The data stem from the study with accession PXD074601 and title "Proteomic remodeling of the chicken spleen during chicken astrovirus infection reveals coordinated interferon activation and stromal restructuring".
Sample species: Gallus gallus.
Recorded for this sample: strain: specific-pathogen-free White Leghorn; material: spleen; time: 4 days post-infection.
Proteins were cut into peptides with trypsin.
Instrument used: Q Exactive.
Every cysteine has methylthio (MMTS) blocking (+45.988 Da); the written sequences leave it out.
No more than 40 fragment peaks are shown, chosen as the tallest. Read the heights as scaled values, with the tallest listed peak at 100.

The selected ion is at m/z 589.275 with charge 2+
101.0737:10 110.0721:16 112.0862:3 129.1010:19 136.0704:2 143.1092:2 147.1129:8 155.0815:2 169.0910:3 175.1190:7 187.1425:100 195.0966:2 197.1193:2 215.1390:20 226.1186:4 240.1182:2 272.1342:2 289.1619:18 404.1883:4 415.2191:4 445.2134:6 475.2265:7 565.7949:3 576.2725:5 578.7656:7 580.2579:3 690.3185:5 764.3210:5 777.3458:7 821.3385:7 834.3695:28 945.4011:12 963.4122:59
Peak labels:
a2: 187.1425
y9: 963.4122
y8: 834.3695
b2: 215.1390
y2: 289.1619
y9-H2O: 945.4011
y1: 175.1190
y7: 777.3458
y4: 475.2265
y5: 576.2725
y6: 690.3185
y3: 404.1883
imm. R-NH3: 112.0862
y2-NH3: 272.1342
Possible peptides:
1. TIEGSNTADNR: confident, 99%
PTMs: none | Chemical formula: C45H76N16O21 | Calculated mass: 1176.5371 Da | Intensity explained: 73% | Bonds covered: 9 of 10 | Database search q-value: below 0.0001 | Organism: Gallus gallus | Measured neutral mass: 1176.535 Da | Residues whose order the peaks leave open: T1-I2